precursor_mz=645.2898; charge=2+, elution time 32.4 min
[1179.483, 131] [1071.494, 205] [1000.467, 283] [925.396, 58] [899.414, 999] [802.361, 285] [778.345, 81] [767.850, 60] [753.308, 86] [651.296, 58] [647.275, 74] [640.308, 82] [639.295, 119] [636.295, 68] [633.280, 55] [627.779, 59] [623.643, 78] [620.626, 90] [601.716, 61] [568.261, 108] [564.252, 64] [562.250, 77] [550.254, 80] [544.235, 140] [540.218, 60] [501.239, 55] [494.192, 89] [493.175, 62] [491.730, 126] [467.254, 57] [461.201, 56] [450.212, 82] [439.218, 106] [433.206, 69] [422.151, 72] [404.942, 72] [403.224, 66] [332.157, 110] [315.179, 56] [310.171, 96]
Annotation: y2 = 310.171 | y3 = 439.218 | y4 = 568.261 | y5 = 639.295 | y6 = 802.361 | y7 = 899.414 | y7++ = 450.212 | y8 = 1000.467 | y9 = 1071.494 | y4-H2O = 550.254 | y8-H2O++ = 491.730 | b6-H2O = 633.280 | p-H2O++ = 636.295 | ATPY internal = 433.206 | PYAE internal = 461.201 | PYAEEY internal = 753.308
Sequence: SMATPYAEEYK
Conf.: very strong
Mods: none
Elemental formula: C57H84N12O20S
Calculated mass: 1288.5646 Da
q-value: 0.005
From protein: Apolipoprotein A-I-like (LOC113049064, A0A6P6K3S7)
Measured neutral mass: 1288.565 Da

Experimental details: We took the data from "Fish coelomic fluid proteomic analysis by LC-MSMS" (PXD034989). The peptides come from proteins digested with trypsin. MS/MS acquired on timsTOF Pro.